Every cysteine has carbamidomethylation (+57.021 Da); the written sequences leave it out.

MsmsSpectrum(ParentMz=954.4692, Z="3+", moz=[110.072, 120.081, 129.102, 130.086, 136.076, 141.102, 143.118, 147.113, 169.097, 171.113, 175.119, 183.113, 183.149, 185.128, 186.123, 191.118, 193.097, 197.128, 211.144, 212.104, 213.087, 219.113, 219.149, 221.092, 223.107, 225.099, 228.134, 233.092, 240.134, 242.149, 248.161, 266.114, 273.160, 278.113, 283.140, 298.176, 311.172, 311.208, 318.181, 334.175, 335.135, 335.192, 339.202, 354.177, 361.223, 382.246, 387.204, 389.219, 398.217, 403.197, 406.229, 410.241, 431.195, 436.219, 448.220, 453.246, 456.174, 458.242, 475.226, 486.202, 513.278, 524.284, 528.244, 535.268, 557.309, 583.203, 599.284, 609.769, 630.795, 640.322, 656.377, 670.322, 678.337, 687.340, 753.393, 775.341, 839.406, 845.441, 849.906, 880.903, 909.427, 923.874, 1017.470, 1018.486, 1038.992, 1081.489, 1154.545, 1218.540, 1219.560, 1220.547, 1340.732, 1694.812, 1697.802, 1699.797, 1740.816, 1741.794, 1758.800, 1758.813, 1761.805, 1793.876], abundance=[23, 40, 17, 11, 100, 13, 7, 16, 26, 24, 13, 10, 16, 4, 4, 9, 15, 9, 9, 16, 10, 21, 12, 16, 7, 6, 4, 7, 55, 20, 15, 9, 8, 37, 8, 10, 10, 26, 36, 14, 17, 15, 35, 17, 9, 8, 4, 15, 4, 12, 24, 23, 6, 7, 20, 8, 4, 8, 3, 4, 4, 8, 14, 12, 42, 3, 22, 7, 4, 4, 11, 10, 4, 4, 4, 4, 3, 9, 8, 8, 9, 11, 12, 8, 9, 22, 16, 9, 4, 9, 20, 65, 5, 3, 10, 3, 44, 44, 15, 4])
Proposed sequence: IGYNPAAVAFVPISGWHGDNM(ox)LEASTK [very high]
Formula: C129H193N33O39S
Calculated mass: 2860.3854 Da
Bonds covered: 13 of 26
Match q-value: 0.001
Observed mass: 2860.386 Da
Residues whose order the peaks leave open: I1-G2, P5-A7, V8-V11, P12-W16, G18-D19, N20-L22
Labelled peaks:
ion	m/z
imm. H	110.07
imm. F	120.08
y_1-H2O	129.10
y_1-NH3	130.09
imm. Y	136.08
a_2	143.12
y_1	147.11
b_2	171.11
PAA internal	240.13
AAV internal	242.15
y_2	248.16
NPA internal	283.14
PIS internal	298.18
VAF internal	318.18
b_3	334.18
GYN internal	335.14
y_3	335.19
PAAV internal	339.20
NPAA internal	354.18
AVAF internal	389.22
y_4	406.23
PAAVA internal	410.24
b_4-NH3	431.20
b_4	448.22
b_5-NH3	528.24
y_5	535.27
PAAVAF internal	557.31
b_6-NH3	599.28
y_11++	609.77
b_7-NH3	670.32
PISGWH internal	678.34
b_7	687.34
y_8-CH4SO	845.44
y_8	909.43
y_10	1081.49
y_11-CH4SO	1154.55
y_11	1218.54
y_16-CH4SO	1694.81
y_16-H2O	1740.82
y_16-NH3	1741.79
y_16	1758.81
y_17-CH4SO	1793.88

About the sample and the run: The study's record names Spodoptera frugiperda and Trichoplusia ni. Experimental condition: strain: Sf21; material: cells; extract: tryptic peptides, high pH reversed-phase prefractionated; method: MaxQuant Andromeda peak list, HCD FTMS. Digestion enzyme: trypsin. Note that fragments of known charge are reported as if singly charged.